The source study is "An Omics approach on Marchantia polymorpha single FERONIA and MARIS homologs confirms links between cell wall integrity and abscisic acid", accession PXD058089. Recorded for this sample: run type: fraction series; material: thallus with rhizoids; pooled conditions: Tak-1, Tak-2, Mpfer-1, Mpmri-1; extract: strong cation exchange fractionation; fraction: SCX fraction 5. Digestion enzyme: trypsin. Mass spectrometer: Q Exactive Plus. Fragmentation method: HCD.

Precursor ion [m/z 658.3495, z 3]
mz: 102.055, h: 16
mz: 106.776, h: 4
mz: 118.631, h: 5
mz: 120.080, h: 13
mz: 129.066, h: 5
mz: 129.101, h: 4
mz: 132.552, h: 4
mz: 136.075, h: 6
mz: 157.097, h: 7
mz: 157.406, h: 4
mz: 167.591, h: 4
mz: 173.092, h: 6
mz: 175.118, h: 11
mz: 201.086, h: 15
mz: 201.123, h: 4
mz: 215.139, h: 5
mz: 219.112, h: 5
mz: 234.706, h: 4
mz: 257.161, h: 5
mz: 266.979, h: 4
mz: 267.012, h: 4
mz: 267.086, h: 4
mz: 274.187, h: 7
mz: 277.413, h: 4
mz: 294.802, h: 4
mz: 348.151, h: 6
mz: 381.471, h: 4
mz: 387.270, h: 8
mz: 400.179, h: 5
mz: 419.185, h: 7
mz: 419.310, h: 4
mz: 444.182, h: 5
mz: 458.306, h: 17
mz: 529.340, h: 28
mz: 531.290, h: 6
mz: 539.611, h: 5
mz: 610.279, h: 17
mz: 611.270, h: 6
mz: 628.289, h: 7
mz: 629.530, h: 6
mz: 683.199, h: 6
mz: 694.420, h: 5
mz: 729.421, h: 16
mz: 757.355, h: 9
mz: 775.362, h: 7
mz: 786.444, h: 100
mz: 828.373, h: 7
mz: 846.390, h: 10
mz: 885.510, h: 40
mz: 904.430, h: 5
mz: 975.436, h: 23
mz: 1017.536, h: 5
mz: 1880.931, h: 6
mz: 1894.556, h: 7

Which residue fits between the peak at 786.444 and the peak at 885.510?
A difference of 99.066 is observed; it matches valine (V), residue mass 99.068.

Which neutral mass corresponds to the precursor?
That works out to 1972.027 Da: (m/z − 1.00728) × 3.

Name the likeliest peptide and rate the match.
EALDQAFAEIVGAEAAIVR
How sure: secure, 99%
Alternatives: none in contention

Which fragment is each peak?
175.12 y1, 274.19 y2, 387.27 y3, 458.31 y4, 529.34 y5, 729.42 y7, 786.44 y8, 885.51 y9, 201.09 b2, 628.29 b6, 775.36 b7, 846.39 b8, 975.44 b9, 257.16 y2-NH3, 610.28 b6-H2O, 611.27 b6-NH3, 757.36 b7-H2O, 102.06 a1, 173.09 a2, 129.07 int. GA, 129.10 int. VG-CO, 157.10 int. VG, 219.11 int. AF, 348.15 int. FAE, 120.08 imm. F

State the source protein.
Uncharacterized protein (Mp_5g13180, A0AAF6BHV4), residues 110 to 128.

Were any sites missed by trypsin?
Zero.

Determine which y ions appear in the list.
y1, y2, y3, y4, y5, y7, y8 and y9.